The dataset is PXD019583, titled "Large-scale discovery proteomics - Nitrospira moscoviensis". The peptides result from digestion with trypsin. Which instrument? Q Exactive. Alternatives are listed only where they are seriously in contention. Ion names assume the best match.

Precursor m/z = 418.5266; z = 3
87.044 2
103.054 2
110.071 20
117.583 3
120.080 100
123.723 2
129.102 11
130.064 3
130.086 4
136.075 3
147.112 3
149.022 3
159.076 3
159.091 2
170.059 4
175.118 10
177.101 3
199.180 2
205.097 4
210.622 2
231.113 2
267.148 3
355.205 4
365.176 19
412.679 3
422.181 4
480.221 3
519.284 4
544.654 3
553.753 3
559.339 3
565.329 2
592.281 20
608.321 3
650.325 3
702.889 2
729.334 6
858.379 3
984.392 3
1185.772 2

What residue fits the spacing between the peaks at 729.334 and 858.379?
Peak-to-peak difference 129.045; matches glutamate (E), residue mass 129.043.

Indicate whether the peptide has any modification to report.
Yes, this peptide has carbamidomethylation on C8.

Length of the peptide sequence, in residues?
It contains 10 residues.

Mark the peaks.
m/z 175.12: y1 +R
m/z 422.18: y3 +C(+57.02)S
m/z 592.28: y5 +GI
m/z 729.33: y6 +H
m/z 365.18: y6^2+
m/z 858.38: y7 +E
m/z 480.22: y8^2+ +T
m/z 553.75: y9^2+ +F
m/z 267.15: a2
m/z 110.07: immonium H
m/z 120.08: immonium F

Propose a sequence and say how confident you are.
FFTEHGIC(+57.02)SR, secure, 99%

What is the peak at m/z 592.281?
The peak at m/z 592.281 comes from y5, that is, the last 5 residues (GICSR), charge 1+.

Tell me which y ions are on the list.
y1, y3, y5, y6, y7, y8 and y9.

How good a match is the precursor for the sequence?
The calculated m/z equals 418.5292; accordingly, the error equals -6.3 ppm.